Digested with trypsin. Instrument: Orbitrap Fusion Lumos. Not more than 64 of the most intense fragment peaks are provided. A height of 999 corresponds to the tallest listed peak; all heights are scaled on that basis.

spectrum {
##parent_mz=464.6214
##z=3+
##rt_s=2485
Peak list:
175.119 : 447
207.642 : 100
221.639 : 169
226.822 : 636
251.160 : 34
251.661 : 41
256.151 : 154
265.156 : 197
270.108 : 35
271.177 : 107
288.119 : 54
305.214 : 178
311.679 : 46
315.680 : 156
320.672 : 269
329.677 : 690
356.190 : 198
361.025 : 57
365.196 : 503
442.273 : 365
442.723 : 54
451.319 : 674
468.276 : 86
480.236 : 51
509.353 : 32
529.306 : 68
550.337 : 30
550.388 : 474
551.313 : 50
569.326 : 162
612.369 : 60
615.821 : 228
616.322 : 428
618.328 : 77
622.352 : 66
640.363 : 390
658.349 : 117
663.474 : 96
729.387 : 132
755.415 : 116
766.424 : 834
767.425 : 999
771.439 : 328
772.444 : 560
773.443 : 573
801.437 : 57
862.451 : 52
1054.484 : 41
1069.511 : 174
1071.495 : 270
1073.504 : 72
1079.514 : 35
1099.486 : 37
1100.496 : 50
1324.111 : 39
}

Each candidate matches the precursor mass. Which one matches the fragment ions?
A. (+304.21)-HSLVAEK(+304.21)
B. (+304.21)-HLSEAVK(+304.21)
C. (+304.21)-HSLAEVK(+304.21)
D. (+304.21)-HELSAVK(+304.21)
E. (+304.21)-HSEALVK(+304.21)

Answer E: (+304.21)-HSEALVK(+304.21). Matching the b and y ions to the spectrum gives 5 for A, 5 for B, 6 for C, 5 for D and 11 for E.

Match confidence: secure, 99%
Matched peaks: 221.639 (b1^2); 256.151 (b2-H2O^2); 265.156 (b2^2); 270.108 (internal SEA-H2O); 288.119 (internal SEA); 305.214 (cleaved tag); 320.672 (b3-H2O^2); 329.677 (b3^2); 356.190 (b4-H2O^2); 365.196 (b4^2); 442.273 (b1); 451.319 (y1); 529.306 (b2); 550.388 (y2); 658.349 (b3); 663.474 (y3); 729.387 (b4)